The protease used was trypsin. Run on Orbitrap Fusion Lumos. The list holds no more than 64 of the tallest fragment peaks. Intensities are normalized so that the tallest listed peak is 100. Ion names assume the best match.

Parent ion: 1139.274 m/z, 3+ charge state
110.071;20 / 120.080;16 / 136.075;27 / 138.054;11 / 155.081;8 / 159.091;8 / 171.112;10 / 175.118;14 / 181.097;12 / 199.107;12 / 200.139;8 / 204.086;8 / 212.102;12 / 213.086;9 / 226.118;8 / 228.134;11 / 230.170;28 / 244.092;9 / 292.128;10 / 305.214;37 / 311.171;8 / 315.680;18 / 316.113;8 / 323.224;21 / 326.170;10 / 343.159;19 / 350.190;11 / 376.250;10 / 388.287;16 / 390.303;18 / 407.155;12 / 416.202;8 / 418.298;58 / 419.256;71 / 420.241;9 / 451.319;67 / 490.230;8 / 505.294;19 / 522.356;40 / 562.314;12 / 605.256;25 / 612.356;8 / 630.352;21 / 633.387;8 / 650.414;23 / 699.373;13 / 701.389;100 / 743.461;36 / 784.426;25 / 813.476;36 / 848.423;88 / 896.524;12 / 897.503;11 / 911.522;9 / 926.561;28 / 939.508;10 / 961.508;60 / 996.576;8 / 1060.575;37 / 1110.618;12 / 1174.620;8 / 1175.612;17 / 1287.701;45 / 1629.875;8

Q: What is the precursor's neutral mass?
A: Taking the proton mass 1.00728 off the m/z and then multiplying by 3 gives 3414.800 Da.

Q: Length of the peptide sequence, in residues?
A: Length: 25 residues.

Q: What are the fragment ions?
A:
* 451.319 = y1
* 522.356 = y2
* 650.414 = y3
* 813.476 = y4
* 926.561 = y5
* 1629.875 = y11
* 419.256 = b1
* 630.352 = b3
* 701.389 = b4
* 848.423 = b5
* 961.508 = b6
* 1060.575 = b7
* 1174.620 = b8
* 1287.701 = b9
* 633.387 = y3-NH3
* 562.314 = y7-NH3^2
* 784.426 = b5-CH4SO
* 897.503 = b6-CH4SO
* 996.576 = b7-CH4SO
* 1110.618 = b8-CH4SO
* 171.112 = int GL
* 181.097 = int PT-H2O
* 199.107 = int PT
* 200.139 = int NL-CO
* 212.102 = int PN
* 228.134 = int NL
* 244.092 = int QD
* 292.128 = int YQ
* 316.113 = int EEG
* 343.159 = int QDV
* 407.155 = int YQD
* 490.230 = int PTYQ
* 605.256 = int PTYQD
* 136.075 = imm(Y)
* 305.214 = intact tag

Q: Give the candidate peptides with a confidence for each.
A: [TMTpro]-NPNAM[Oxidation]LVNLEEGLAPTYQDVLYQAK[TMTpro] 0.99

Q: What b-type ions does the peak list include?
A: b1, b3, b4, b5, b6, b7, b8 and b9.